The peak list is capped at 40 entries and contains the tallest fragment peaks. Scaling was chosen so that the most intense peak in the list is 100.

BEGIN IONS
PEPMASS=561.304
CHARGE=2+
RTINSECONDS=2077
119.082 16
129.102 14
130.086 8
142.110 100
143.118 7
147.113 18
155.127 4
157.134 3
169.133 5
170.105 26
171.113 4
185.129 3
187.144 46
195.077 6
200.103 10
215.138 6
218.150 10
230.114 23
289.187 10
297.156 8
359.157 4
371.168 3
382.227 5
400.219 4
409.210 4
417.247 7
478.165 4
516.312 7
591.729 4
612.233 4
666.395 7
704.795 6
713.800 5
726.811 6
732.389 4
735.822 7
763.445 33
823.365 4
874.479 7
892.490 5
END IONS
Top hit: TQEPPVDLSK[Label:13C(6)15N(2)]
Assignment confidence: toss-up
Alternative assignments: n/a
Observed mass: 1120.593 Da
Marked peaks:
* 155.13 = y1
* 666.40 = y6
* 763.45 = y7
* 382.23 = y7²⁺
* 892.49 = y8
* 230.11 = b2
* 359.16 = b3
* 874.48 = y8-H2O

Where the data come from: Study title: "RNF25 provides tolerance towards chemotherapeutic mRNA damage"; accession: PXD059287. Source species: Homo sapiens. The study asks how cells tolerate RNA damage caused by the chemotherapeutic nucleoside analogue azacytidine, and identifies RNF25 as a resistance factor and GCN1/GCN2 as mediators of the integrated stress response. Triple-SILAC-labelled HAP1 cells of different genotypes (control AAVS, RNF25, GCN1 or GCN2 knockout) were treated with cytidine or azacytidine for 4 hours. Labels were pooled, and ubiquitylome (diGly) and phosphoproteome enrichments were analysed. Conditions of this sample: strain: HAP1; material: cells; dose: 5 µM; time: 4 hours; extract: diGly (ubiquitin remnant) peptide enrichment. The digestion used trypsin. Run on Q Exactive Plus, fragmented with HCD.